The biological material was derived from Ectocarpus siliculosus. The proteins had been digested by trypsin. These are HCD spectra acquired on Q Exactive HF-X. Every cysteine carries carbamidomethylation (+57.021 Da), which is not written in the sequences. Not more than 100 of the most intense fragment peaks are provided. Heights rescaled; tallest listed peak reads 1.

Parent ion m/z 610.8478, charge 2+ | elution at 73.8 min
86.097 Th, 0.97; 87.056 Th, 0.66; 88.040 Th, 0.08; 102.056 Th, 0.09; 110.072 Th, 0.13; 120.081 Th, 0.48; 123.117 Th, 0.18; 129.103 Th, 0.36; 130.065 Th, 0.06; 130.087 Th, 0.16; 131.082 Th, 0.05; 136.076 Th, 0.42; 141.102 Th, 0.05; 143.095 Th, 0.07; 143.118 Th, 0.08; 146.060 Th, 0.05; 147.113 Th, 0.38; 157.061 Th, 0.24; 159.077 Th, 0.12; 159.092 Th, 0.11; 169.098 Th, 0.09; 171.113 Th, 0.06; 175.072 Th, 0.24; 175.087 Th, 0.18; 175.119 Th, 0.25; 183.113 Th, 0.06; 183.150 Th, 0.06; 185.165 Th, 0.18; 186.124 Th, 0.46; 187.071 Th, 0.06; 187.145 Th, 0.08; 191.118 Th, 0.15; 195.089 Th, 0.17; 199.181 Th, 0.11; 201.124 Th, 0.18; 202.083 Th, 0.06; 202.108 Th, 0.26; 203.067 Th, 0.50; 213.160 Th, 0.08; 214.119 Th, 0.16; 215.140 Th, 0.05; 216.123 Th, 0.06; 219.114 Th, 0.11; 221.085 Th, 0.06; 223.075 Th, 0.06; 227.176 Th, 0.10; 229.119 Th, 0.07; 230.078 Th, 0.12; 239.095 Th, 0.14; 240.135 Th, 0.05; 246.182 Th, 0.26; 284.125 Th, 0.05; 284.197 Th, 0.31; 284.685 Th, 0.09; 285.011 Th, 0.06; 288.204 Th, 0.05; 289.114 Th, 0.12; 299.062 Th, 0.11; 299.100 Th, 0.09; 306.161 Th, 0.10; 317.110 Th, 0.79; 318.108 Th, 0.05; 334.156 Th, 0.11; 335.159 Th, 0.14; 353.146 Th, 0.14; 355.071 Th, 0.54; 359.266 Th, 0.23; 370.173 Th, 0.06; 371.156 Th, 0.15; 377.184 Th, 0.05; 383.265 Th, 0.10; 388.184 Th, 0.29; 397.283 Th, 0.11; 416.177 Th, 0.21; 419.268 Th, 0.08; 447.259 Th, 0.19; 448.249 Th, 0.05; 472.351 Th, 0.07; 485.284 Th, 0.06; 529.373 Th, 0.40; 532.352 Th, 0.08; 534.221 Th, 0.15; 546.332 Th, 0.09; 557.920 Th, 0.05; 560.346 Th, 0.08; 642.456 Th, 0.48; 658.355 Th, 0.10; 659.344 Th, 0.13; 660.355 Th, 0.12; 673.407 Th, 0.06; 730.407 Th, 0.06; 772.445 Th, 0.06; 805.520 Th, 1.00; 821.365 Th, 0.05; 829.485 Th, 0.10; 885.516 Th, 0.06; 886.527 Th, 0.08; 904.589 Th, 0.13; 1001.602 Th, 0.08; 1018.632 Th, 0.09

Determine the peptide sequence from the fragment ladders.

Precursor m/z 610.8478 at 2+ works out to 1219.681 Da neutral mass.

In the y series, reading runs from the C-terminus and begins at water plus a proton (19.018):
y1 147.113: +128.095 = K
y2 246.182: +99.069 = V
y3 359.266: +113.084 = L/I
y4 472.351: +113.085 = L/I
y5 529.373: +57.022 = G
y6 642.456: +113.083 = L/I
y7 805.520: +163.064 = Y
y8 904.589: +99.069 = V
y9 1018.632: +114.043 = N
The gap from the last y ion to the whole peptide (MH+) is 202.06, which corresponds to a gap that could be D + S

With a proton (1.007) as the starting point, the b ladder from the N-terminus reads:
b2 203.067: +202.060 = a gap that could be A + M, or D + S
b3 317.110: +114.043 = N
b4 416.177: +99.067 = V

The steps fix <gap 202.060>NVYLGLLVK, where a mass stands for residues that they leave open. Each L may be isoleucine.

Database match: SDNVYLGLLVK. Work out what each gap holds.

202.060 Da is SD, whose residues add up to 202.059.
Whole peptide: calculated 1219.681 Da, measured 1219.681.

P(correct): 99%
Ions assigned: 86.097 imm(L/I), 87.056 imm(N), 88.040 imm(D), 129.103 y1-H2O, 130.087 y1-NH3, 136.076 imm(Y), 147.113 y1, 175.072 a2, 203.067 b2, 246.182 y2, 284.197 int LGL, 289.114 a3, 299.100 b3-H2O, 317.110 b3, 359.266 y3, 377.184 int NVY, 383.265 int GLLV, 388.184 a4, 397.283 int LGLL, 416.177 b4, 447.259 int YLGL, 472.351 y4, 529.373 y5, 642.456 y6, 805.520 y7, 904.589 y8, 1001.602 y9-NH3, 1018.632 y9